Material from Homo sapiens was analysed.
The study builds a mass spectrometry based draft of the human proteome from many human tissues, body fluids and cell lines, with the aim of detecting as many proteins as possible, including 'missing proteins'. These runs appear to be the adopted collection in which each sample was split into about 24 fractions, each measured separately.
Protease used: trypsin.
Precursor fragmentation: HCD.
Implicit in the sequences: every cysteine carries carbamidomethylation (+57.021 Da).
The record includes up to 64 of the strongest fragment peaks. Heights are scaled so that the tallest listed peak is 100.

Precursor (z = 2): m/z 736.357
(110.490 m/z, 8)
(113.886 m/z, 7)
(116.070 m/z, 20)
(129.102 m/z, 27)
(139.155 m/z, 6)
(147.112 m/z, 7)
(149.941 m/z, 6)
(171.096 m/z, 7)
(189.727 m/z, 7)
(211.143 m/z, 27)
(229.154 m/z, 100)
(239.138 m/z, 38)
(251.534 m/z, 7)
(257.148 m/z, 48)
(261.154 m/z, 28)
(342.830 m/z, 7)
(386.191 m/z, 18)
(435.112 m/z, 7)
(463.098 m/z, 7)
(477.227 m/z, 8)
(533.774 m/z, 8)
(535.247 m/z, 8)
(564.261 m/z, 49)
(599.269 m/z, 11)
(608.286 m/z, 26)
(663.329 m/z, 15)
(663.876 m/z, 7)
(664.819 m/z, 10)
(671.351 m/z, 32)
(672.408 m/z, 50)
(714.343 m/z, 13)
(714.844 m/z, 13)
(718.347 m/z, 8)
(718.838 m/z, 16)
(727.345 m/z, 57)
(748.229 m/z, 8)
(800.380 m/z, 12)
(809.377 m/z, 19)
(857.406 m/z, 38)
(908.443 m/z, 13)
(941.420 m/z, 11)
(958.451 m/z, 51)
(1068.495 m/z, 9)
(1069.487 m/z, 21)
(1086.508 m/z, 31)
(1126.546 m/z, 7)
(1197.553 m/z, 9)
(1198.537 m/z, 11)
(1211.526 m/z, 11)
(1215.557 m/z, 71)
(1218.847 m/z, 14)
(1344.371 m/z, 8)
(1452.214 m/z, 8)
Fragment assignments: 147.112 y1 +K, 261.154 y2 +N, 477.227 y4 +SE, 564.261 y5 +S, 663.329 y6 +V, 800.380 y7 +H, 857.406 y8 +G, 958.451 y9 +T, 1086.508 y10 +Q, 1215.557 y11 +E, 608.286 y11 2+, 664.819 y12 2+ +L, 257.148 b2 +(+42.01)-TL, 386.191 b3 +E, 809.377 b7, 908.443 b8 +V, 129.102 y1-H2O, 941.420 y9-NH3, 1068.495 y10-H2O, 1069.487 y10-NH3, 535.247 y10-NH3 2+, 1197.553 y11-H2O, 1198.537 y11-NH3, 599.269 y11-H2O 2+, 239.138 b2-H2O, 116.070 a1, 229.154 a2, 727.345 precursor-H2O 2+
Top hit: (+42.01)-TLEQTGHVSSENK
Estimated probability: 99%
PTMs: acetylation on the N-terminus | Chemical formula: C60H98N18O25 | Share of listed intensity explained: 72% | Cleavages seen: 11 of 12 | Source protein: Ras GTPase-activating-like protein IQGAP2 (IQGAP2, Q13576) | Position in protein: 1380-1392 | Protein's organism: Homo sapiens | Measured neutral mass: 1470.699 Da